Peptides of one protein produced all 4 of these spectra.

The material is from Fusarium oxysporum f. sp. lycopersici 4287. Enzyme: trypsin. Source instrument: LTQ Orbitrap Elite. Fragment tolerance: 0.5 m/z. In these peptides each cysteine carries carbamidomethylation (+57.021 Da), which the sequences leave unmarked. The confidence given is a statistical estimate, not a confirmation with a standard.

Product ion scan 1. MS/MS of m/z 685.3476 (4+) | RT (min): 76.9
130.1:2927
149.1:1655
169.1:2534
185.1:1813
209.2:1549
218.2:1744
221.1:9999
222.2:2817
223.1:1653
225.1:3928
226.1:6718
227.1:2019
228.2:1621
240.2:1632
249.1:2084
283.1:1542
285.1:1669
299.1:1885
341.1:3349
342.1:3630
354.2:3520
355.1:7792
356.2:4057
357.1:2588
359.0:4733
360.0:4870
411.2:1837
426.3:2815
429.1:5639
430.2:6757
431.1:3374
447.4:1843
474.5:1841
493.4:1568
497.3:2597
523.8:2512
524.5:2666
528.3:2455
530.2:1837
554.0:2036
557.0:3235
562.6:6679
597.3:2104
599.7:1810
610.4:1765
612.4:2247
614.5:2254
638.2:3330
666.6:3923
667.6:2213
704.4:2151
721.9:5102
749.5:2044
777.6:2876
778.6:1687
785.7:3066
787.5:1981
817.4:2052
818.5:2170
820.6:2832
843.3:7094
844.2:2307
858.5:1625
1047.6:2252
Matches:
- TFYDFLAPVPQQGGGIVQAHDAAHAK | secure, 99%
Ion assignments: y2 at 218.2, y3 at 355.1, y4 at 426.3, y5 at 497.3, y6 at 612.4, y7 at 749.5, y8 at 820.6, y10 at 1047.6, y13^2+ at 638.2, y14^2+ at 666.6, y16^3+ at 530.2, y17^2+ at 843.3, y17^3+ at 562.6, b2 at 249.1, b6 at 787.5, b7 at 858.5, y1-NH3 at 130.1, a2 at 221.1

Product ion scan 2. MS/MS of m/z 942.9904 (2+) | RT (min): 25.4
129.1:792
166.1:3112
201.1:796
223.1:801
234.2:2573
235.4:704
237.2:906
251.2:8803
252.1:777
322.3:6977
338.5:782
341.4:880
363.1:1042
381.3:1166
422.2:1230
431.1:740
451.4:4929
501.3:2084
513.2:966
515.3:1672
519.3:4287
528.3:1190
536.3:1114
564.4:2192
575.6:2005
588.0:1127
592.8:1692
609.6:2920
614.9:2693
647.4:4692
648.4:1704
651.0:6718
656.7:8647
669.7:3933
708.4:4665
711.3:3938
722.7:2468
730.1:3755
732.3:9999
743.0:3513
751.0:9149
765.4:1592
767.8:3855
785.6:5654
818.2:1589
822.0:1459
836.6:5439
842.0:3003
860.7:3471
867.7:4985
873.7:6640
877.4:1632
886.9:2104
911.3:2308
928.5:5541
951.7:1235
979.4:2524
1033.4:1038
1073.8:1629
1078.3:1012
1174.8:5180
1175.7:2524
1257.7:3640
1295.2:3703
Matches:
- LHAEIM[+15.9949]PVTTEKPTSSK | secure, 99%
Ion assignments: y2 at 234.2, y4 at 422.2, y5 at 519.3, y6 at 647.4, y8 at 877.4, y11 at 1174.8, y11^2+ at 588.0, y15^2+ at 818.2, b2 at 251.2, b3 at 322.3, b4 at 451.4, b5 at 564.4, b6 at 711.3, y1-H2O at 129.1, y5-H2O at 501.3, a2 at 223.1, a5 at 536.3, y6 iso1 at 648.4, y11 iso1 at 1175.7

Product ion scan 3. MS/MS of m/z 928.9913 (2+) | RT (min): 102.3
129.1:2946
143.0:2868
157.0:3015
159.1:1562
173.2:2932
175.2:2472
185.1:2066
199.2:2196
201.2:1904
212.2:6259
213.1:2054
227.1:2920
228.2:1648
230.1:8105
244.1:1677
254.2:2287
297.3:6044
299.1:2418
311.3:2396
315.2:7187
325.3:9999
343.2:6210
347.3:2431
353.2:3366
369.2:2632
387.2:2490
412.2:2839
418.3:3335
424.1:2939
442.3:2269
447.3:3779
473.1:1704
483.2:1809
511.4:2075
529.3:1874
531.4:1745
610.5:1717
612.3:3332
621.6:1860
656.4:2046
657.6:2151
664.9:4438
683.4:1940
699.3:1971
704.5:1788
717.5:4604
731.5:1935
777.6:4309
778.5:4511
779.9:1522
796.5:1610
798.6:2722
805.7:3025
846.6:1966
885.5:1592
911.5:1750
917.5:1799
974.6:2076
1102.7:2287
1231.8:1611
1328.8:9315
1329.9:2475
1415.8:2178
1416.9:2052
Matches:
- AASIVSPEQGAEWIASLK | secure, 99%
Ion assignments: y3 at 347.3, y4 at 418.3, y5 at 531.4, y6 at 717.5, y7 at 846.6, y8 at 917.5, y9 at 974.6, y10 at 1102.7, y11 at 1231.8, y12 at 1328.8, y12^2+ at 664.9, y13 at 1415.8, b2 at 143.0, b3 at 230.1, b4 at 343.2, b5 at 442.3, b6 at 529.3, y1-H2O at 129.1, b3-H2O at 212.2, b4-H2O at 325.3, b6-H2O at 511.4, a4 at 315.2, imm. W at 159.1, y12 iso1 at 1329.9, y13 iso1 at 1416.9

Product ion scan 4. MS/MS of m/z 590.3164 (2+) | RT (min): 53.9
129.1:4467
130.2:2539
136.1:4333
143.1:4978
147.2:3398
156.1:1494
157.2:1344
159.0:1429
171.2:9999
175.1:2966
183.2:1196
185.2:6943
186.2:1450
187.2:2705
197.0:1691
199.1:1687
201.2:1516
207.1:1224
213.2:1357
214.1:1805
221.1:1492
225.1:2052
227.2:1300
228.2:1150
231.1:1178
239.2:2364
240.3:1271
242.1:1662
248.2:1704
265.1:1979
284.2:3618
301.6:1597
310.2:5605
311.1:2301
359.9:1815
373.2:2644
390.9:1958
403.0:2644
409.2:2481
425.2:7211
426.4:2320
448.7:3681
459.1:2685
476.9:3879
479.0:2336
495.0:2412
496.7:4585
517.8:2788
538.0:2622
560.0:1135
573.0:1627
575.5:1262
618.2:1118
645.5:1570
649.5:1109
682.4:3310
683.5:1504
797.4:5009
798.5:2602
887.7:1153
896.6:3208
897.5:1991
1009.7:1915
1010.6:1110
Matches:
- VALVDSGIDYK | secure, 99%
Ion assignments: y1 at 147.2, y2 at 310.2, y3 at 425.2, y6 at 682.4, y7 at 797.4, y8 at 896.6, y8^2+ at 448.7, y9 at 1009.7, b2 at 171.2, b3 at 284.2, y1-H2O at 129.1, a2 at 143.1, imm. Y at 136.1, y3 iso1 at 426.4, y6 iso1 at 683.5, y7 iso1 at 798.5, y8 iso1 at 897.5, y9 iso1 at 1010.6

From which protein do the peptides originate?
Minor extracellular protease vpr (FOXG_02380, A0A0J9UGC3).

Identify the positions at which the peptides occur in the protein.
VALVDSGIDYK (161-171), AASIVSPEQGAEWIASLK (447-464), TFYDFLAPVPQQGGGIVQAHDAAHAK (581-606), LHAEIMPVTTEKPTSSK (793-809).

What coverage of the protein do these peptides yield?
Covered residues: 72/882 (8%).